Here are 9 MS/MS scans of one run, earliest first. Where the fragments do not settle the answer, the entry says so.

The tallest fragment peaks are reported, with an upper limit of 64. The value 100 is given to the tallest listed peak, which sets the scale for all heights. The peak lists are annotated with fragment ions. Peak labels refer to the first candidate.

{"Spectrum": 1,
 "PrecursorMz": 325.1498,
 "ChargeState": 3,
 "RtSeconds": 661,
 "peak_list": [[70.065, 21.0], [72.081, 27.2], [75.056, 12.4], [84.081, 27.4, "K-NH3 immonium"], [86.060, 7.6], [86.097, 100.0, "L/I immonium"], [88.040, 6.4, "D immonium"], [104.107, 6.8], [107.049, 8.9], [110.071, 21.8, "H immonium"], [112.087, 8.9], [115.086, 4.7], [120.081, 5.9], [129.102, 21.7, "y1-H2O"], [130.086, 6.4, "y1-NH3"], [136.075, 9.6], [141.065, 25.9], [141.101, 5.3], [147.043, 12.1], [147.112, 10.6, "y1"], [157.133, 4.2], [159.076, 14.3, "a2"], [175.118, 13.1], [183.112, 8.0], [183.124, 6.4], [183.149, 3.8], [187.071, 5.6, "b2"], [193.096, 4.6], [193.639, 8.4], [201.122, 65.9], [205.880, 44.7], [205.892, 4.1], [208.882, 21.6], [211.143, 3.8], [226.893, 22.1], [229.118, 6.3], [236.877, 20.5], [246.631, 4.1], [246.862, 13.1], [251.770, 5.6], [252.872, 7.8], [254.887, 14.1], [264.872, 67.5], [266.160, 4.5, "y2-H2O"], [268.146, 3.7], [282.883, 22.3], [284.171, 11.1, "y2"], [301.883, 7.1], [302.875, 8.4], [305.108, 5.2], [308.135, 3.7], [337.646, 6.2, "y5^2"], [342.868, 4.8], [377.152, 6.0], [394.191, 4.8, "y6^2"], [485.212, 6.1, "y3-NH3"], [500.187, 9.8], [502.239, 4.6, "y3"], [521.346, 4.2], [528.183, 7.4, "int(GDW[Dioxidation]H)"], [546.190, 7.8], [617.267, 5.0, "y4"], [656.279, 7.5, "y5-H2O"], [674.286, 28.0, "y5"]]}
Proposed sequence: ADLGDW[Dioxidation]HK
Conf.: favoured, 75%
Runners-up: none

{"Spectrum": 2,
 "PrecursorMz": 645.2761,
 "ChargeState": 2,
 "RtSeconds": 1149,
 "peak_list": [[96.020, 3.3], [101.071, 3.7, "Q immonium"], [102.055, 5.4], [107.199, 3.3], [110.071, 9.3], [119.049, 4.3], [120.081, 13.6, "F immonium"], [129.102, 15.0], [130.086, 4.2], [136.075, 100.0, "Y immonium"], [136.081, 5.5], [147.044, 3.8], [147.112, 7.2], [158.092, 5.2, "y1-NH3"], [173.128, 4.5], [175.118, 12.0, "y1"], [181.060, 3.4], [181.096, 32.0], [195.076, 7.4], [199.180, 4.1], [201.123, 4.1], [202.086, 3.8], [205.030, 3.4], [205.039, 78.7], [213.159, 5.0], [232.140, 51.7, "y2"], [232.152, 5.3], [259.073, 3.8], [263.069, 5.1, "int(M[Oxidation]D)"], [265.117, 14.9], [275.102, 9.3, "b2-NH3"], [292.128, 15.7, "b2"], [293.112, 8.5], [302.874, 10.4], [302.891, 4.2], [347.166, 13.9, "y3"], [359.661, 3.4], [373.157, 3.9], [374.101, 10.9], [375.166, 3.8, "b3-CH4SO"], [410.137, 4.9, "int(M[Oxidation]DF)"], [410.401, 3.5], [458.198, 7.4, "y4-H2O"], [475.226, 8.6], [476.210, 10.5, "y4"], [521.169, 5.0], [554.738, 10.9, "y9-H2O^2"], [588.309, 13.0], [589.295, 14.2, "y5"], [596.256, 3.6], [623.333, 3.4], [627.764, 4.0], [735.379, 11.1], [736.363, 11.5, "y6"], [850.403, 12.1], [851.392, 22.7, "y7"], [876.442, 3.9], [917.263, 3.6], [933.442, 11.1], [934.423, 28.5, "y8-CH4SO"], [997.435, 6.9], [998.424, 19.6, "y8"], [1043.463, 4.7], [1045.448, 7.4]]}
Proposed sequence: YQM[Oxidation]DFLQ[Deamidated]DGR
Conf.: probable, 85%
Runners-up: none

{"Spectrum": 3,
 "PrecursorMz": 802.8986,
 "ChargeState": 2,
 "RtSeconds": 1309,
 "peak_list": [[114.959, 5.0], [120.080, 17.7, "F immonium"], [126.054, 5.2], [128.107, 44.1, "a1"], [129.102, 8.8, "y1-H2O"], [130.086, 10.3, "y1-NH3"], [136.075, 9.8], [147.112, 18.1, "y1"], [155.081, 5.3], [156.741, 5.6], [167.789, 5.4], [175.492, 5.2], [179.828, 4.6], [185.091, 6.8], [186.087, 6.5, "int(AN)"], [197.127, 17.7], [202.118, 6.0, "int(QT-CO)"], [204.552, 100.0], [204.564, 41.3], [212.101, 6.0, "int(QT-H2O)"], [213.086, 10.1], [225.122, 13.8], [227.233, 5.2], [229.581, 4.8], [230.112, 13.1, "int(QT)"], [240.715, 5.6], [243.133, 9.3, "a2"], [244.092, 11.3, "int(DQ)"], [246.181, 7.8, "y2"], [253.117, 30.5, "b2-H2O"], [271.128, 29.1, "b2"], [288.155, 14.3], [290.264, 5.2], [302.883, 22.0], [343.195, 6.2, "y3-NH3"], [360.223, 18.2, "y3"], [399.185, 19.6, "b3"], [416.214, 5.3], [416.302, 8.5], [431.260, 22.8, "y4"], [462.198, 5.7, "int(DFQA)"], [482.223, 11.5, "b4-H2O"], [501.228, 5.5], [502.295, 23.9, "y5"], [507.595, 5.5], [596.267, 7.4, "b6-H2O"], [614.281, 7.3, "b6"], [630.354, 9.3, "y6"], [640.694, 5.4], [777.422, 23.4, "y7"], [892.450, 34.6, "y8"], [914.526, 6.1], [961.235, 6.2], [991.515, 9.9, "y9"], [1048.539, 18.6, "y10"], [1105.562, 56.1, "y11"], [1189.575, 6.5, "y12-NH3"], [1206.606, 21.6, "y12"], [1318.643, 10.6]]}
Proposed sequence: [Acetyl]-LDQTGGVDFQAANVK
Conf.: probable, 85%
Runners-up: none

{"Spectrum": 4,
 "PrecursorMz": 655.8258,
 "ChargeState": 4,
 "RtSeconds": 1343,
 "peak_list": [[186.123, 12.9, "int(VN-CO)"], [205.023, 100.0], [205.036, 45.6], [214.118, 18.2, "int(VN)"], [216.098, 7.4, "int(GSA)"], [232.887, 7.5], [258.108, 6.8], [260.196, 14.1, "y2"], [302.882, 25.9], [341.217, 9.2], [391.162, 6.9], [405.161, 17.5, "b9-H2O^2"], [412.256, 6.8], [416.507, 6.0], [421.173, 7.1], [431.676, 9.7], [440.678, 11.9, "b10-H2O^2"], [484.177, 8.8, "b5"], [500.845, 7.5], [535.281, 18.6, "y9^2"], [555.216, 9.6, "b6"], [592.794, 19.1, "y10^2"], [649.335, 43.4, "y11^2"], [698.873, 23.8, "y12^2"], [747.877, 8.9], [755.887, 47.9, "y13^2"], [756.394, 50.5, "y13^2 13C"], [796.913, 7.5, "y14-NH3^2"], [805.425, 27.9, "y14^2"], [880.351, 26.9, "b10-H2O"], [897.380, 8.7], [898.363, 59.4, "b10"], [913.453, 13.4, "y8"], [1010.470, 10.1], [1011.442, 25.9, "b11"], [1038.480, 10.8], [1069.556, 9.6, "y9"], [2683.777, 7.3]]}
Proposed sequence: N[Deamidated]SSGHAQGSAIVNVLDRPGPC[Carbamidomethyl]QNLK
Conf.: probable, 85%
Runners-up: none

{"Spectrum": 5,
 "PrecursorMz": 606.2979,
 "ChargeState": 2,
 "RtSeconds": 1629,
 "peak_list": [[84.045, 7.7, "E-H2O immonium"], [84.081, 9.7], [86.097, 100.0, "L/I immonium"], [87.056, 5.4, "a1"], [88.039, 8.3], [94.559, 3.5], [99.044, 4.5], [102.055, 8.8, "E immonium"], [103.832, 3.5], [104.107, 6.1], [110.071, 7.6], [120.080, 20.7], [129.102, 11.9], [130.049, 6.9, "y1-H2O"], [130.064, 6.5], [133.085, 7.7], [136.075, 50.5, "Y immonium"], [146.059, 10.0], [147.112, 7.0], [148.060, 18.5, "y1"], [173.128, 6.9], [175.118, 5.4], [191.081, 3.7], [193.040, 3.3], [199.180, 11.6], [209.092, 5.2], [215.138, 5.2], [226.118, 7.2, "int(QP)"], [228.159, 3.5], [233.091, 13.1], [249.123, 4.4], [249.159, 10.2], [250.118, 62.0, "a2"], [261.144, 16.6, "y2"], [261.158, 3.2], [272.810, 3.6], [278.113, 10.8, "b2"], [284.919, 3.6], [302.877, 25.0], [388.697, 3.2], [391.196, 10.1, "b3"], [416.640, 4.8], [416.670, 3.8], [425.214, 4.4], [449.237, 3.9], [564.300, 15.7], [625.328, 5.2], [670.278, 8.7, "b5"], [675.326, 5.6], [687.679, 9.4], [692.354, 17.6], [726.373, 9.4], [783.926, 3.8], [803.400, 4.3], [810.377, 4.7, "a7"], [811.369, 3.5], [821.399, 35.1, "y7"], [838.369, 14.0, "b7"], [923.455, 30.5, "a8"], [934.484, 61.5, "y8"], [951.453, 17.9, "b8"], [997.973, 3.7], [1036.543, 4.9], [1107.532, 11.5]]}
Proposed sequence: NYLEQPAILE, carrying a sodium ion in place of a proton (+21.982 Da) at an undetermined site
Conf.: probable, 90%
Runners-up: none

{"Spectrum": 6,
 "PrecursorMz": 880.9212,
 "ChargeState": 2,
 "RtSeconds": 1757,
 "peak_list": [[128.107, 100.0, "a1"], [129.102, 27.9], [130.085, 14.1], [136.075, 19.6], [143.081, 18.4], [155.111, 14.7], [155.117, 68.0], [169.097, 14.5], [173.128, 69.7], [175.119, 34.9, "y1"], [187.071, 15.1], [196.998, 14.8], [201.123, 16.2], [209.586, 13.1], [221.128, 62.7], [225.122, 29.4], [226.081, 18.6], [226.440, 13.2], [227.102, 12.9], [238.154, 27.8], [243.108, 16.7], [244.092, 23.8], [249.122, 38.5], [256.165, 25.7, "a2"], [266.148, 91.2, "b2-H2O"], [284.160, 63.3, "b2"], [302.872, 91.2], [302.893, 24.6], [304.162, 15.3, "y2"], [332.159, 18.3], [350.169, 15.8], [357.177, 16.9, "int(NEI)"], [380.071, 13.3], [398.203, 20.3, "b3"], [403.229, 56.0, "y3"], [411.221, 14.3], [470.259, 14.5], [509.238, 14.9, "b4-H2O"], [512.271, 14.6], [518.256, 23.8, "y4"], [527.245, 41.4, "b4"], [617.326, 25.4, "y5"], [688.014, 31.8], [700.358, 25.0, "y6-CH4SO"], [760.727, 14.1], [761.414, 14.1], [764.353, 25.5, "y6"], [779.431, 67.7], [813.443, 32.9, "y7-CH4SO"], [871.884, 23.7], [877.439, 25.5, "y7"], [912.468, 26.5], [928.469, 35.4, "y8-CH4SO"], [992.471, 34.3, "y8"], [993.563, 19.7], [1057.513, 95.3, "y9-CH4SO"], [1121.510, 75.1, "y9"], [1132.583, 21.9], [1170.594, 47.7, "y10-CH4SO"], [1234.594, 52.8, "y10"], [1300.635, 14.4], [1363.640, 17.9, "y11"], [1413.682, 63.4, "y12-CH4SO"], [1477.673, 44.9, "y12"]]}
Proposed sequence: [Acetyl]-LQNEIEDLM[Oxidation]VDVER
Conf.: probable, 85%
Runners-up: none

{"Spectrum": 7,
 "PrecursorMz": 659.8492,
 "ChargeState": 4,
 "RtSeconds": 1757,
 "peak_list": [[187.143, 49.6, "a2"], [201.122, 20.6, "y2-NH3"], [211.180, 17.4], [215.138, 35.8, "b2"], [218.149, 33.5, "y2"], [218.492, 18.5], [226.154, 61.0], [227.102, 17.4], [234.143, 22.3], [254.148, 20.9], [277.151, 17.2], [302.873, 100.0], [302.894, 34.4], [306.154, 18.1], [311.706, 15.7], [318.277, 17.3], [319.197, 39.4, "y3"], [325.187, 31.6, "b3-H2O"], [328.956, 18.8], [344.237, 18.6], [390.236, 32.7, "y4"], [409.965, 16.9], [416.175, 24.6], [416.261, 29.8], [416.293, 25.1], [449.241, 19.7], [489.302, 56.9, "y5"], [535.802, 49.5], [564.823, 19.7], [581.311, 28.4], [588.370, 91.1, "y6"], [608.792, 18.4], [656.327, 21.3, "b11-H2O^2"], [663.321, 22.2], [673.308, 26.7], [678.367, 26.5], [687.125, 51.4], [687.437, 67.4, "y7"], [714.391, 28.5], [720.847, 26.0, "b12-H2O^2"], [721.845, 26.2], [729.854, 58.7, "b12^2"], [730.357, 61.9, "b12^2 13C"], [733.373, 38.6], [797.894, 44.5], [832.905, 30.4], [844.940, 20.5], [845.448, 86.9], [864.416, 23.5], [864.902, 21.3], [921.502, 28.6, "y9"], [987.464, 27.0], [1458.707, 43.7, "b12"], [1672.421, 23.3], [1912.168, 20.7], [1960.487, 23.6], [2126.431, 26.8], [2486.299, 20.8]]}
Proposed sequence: ITQETIRQETEEIAASM[Oxidation]VVVATAK via the M+2 peak
Conf.: probable, 90%
Runners-up: none

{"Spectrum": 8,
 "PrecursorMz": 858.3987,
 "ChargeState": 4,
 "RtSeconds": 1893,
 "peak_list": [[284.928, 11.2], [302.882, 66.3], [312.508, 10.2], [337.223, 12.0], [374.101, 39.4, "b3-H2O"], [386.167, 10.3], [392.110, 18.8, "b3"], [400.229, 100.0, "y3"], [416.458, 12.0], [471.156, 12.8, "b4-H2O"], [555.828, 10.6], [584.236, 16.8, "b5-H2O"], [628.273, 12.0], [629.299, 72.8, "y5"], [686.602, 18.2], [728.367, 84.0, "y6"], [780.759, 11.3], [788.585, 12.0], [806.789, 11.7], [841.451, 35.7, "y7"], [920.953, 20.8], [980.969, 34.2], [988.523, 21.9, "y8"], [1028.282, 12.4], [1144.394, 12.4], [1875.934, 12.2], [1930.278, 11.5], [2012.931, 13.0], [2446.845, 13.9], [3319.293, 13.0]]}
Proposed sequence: EDM[Oxidation]PLYTSVC[Carbamidomethyl]YTIIHSPDGSGTFIVNDPQR via the M+2 peak
Conf.: uncertain, 60%
Runners-up: none

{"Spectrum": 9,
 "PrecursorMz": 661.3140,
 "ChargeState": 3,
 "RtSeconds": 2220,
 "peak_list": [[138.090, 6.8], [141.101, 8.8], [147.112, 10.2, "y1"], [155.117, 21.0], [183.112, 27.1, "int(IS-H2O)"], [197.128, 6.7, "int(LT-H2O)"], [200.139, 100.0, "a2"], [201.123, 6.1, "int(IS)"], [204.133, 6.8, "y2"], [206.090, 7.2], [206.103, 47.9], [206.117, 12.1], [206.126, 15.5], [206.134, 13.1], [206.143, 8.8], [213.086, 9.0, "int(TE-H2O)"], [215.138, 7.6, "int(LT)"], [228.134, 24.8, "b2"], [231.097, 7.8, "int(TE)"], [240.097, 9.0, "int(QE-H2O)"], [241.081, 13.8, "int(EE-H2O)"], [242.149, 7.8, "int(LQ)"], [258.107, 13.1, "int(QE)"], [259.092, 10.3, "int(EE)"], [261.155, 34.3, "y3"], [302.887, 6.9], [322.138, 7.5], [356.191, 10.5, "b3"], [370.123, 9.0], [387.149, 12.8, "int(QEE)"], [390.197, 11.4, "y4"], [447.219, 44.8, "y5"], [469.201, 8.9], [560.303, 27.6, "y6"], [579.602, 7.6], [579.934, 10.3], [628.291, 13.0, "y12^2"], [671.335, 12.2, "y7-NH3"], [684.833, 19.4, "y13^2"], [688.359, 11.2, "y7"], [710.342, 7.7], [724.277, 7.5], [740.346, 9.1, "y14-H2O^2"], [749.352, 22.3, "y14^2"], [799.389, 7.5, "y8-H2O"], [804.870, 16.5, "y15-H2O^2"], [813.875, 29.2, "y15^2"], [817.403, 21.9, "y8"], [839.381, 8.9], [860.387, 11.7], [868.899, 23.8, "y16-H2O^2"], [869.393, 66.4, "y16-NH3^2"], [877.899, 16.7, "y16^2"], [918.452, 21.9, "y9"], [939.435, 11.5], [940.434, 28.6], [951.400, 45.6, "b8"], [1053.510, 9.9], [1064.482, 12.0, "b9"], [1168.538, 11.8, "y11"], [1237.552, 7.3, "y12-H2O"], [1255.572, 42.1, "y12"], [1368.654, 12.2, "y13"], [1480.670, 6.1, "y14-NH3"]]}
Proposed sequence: NLQEEISDLTEQLGEGGK + a sodium ion in place of a proton (+21.982 Da) (site open)
Conf.: probable, 90%
Runners-up: none

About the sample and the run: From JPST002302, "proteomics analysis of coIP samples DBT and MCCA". Origin (species): Mus musculus. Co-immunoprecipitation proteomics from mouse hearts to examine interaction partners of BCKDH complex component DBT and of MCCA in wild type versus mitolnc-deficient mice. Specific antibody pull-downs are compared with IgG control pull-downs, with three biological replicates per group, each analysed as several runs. Sample conditions: genotype: wild type; treatment: anti-MCCA antibody pull-down. The proteins were cleaved with trypsin. MS/MS on Q Exactive, fragmentation by HCD.